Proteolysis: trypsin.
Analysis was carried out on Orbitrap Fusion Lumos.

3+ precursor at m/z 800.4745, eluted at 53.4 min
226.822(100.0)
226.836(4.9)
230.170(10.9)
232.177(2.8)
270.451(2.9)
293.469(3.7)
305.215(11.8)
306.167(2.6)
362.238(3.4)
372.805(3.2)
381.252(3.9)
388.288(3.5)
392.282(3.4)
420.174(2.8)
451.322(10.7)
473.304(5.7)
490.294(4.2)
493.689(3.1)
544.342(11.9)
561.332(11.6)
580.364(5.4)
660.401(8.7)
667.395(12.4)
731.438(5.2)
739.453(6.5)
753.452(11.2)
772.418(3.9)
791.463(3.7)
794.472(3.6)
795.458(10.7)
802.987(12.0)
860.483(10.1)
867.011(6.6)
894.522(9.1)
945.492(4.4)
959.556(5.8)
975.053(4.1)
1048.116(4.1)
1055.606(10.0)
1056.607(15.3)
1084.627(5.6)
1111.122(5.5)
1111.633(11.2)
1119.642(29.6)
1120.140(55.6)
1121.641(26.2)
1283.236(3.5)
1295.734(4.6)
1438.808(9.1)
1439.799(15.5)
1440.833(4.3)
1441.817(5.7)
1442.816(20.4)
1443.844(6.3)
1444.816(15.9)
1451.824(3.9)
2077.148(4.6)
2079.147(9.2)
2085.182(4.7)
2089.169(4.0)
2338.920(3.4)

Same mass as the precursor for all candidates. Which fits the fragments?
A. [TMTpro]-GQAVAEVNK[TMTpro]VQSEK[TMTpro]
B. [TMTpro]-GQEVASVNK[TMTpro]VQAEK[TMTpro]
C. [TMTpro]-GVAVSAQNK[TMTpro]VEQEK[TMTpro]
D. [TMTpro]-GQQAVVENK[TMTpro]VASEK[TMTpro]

It's A: [TMTpro]-GQAVAEVNK[TMTpro]VQSEK[TMTpro].

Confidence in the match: 99%
Ion assignments: intact tag = 305.215; b1+ = 362.238; y1+ = 451.322; b2+ = 490.294; b3+ = 561.332; y2+ = 580.364; b4+ = 660.401; y3+ = 667.395; b5+ = 731.438; b9++ = 753.452; p-H2O+++ = 794.472; y4+ = 795.458; b10++ = 802.987; b6+ = 860.483; b11++ = 867.011; y5+ = 894.522; b7+ = 959.556; b13++ = 975.053